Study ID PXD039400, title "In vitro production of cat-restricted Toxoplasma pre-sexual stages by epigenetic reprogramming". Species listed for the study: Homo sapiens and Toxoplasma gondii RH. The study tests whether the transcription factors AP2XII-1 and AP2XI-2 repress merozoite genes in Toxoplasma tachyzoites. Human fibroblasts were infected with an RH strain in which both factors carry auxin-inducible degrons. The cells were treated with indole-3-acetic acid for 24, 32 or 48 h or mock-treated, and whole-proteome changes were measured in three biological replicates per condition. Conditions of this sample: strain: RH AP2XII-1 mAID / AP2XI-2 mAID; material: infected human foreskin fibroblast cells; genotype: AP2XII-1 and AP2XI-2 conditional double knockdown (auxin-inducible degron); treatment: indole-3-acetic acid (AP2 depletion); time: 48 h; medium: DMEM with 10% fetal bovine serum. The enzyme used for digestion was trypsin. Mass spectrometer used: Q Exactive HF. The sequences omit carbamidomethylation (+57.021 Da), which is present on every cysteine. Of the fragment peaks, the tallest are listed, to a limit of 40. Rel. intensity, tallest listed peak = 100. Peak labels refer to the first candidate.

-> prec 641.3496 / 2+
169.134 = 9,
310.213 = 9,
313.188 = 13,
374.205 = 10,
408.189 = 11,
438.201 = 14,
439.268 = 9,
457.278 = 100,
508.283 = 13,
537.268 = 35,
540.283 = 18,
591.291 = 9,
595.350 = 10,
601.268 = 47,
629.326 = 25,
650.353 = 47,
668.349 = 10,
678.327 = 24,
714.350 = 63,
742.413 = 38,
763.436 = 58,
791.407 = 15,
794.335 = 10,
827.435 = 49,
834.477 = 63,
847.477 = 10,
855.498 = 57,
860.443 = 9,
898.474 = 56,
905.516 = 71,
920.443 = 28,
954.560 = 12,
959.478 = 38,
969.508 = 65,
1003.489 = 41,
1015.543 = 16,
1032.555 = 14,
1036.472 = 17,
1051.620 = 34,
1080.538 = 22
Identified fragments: 438.201 y4, 601.268 y5 +Y, 714.350 y6 +L, 827.435 y7 +L, 898.474 y8 +A, 969.508 y9 +A, 313.188 b3 +LAQ, 374.205 y4-CH4SO, 537.268 y5-CH4SO, 650.353 y6-CH4SO, 763.436 y7-CH4SO, 834.477 y8-CH4SO, 905.516 y9-CH4SO, 1080.538 y10-NH3, 540.283 y10-H2O²⁺
Sequence: LAQAALLYM[+15.9949]GSK
Match confidence: confident
Other contenders: nothing close
Mods: oxidation on M9; Elemental formula: C57H96N14O17S; Backbone bonds with an ion: 6 of 11